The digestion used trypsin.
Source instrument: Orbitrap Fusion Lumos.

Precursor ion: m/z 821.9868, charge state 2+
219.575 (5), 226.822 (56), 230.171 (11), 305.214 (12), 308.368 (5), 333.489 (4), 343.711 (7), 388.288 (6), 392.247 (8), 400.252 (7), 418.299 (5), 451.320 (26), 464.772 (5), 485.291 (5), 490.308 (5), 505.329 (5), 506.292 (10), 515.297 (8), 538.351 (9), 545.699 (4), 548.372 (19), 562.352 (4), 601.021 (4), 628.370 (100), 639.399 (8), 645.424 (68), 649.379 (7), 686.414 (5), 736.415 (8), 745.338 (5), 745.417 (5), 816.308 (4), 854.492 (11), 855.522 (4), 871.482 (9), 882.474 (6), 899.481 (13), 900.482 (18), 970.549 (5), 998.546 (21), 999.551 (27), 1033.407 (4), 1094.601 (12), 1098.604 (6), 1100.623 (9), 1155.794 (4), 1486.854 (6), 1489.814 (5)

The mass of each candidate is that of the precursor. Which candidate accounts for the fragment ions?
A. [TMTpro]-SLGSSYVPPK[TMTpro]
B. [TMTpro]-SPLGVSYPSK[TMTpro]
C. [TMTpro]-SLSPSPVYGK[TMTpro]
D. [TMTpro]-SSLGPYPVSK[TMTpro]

Chosen: A ([TMTpro]-SLGSSYVPPK[TMTpro]).

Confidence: 0.99
Matched peaks: 645.424 [y(3)] | 451.320 [y(1)] | 998.546 [b(7)] | 548.372 [y(2)] | 899.481 [b(6)] | 305.214 [cleaved tag] | 871.482 [a(6)] | 736.415 [b(5)] | 392.247 [b(1)] | 649.379 [b(4)] | 970.549 [a(7)] | 505.329 [b(2)] | 562.352 [b(3)]